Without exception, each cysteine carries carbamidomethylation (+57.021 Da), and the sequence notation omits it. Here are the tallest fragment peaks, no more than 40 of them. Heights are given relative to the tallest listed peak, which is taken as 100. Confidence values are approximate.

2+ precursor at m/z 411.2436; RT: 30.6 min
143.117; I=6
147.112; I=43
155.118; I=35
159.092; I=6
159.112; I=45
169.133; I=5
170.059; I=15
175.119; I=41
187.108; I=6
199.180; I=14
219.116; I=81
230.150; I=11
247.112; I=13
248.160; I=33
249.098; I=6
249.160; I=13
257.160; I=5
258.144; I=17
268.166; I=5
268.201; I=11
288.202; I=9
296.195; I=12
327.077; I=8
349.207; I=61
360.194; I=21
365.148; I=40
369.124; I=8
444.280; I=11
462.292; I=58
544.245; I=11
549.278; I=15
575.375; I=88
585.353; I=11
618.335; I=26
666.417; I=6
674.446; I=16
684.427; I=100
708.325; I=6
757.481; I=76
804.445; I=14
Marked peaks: 147.112 -> y1 +K, 248.160 -> y2 +T, 349.207 -> y3 +T, 462.292 -> y4 +I, 575.375 -> y5 +L, 674.446 -> y6 +V, 247.112 -> b2 +M[Oxidation]V, 360.194 -> b3 +L, 230.150 -> y2-H2O, 444.280 -> y4-H2O, 296.195 -> b3-CH4SO, 219.116 -> a2
Possible identities: {"M[Oxidation]VLITTK": "70%", "M[Oxidation]VIITTK": "25%"}
Mass alone cannot separate the I and L versions.
Measured neutral mass: 820.473 Da

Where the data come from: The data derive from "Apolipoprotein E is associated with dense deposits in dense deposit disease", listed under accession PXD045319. Sample species: Homo sapiens. Sample details: material: laser-microdissected glomeruli (FFPE kidney biopsy); clinical group: dense deposit disease. Cleaved with trypsin.